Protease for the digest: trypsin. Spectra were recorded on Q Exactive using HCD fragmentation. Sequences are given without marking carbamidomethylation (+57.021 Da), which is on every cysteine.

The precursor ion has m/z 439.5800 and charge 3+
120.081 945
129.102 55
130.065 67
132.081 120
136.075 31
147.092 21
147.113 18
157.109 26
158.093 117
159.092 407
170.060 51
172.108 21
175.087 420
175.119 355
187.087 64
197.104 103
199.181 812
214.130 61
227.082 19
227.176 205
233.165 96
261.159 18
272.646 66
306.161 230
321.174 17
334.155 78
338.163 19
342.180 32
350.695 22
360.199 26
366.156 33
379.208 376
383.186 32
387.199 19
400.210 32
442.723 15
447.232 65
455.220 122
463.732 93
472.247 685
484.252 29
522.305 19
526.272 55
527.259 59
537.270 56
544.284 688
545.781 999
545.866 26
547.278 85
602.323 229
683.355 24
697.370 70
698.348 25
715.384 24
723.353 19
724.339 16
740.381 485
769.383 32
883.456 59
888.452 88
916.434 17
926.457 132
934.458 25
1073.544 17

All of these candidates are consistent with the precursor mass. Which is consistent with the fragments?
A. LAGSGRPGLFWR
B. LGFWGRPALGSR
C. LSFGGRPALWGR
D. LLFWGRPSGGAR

Answer: D, LLFWGRPSGGAR. The b and y ions that match come to 2 for A, 2 for B, 3 for C and 11 for D.

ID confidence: firm
Interpreted peaks: 120.081: immonium F | 157.109: y1-18 | 158.093: y1-17 | 159.092: immonium W | 175.119: y1 | 199.181: a2 | 214.130: internal-GR | 227.176: b2 | 233.165: internal-LF-28 | 261.159: internal-LF | 272.646: y6(2+) | 306.161: internal-FW-28 | 334.155: internal-FW | 342.180: y7-17(2+) | 350.695: y7(2+) | 360.199: y4 | 379.208: y8(2+) | 400.210: internal-WGR | 447.232: y5 | 463.732: y9-17(2+) | 472.247: y9(2+) | 526.272: y6-18 | 527.259: y6-17 | 537.270: y10-17(2+) | 544.284: y6 | 545.781: y10(2+) | 547.278: internal-FWGR | 602.323: y11(2+) | 683.355: y7-17 | 740.381: y8-17 | 926.457: y9-17